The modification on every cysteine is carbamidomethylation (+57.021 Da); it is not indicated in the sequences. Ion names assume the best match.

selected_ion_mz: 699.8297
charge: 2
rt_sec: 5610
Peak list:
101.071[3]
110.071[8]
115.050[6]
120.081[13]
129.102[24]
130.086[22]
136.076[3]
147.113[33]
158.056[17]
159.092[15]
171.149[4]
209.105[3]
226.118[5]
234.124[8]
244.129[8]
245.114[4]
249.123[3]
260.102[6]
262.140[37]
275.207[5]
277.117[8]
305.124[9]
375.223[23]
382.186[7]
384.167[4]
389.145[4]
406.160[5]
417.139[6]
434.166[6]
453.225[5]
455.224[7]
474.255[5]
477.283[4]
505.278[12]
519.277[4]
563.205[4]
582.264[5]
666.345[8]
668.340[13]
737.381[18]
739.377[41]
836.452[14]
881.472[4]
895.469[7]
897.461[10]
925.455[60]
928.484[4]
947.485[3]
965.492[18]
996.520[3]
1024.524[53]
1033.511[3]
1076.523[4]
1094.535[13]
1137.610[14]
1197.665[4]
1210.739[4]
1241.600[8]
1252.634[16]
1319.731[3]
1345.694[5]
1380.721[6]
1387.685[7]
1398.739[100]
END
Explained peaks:
* 120.081 = immonium F
* 129.102 = y1-H2O
* 130.086 = y1-NH3
* 147.113 = y1
* 158.056 = b1
* 275.207 = y2
* 305.124 = b2
* 406.160 = internal-FEE
* 417.139 = b3-NH3
* 434.166 = b3
* 519.277 = y4
* 563.205 = b4
* 666.345 = y5
* 737.381 = y6
* 836.452 = y7
* 947.485 = y8-H2O
* 965.492 = y8
* 1076.523 = y9-H2O
* 1094.535 = y9
* 1241.600 = y10
Likeliest peptide: [Carbamyl]-NFEEVAFDEKK, 85%
Mods: carbamylation on the N-terminus
Theoretical neutral mass: 1397.6463 Da
Precursor error: -1.0 ppm
Intensity explained: 30%
Protein: Protein disulfide-isomerase (P4hb, P04785)
Residues: 378-388
Species: Rattus norvegicus
Neutral mass: 1397.645 Da
Order not fixed by the main ion series: D8-E9

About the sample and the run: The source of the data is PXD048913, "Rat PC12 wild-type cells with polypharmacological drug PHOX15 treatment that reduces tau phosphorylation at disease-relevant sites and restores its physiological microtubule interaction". This sample is of Rattus norvegicus origin. The protease used was trypsin. Instrument of acquisition: Q Exactive.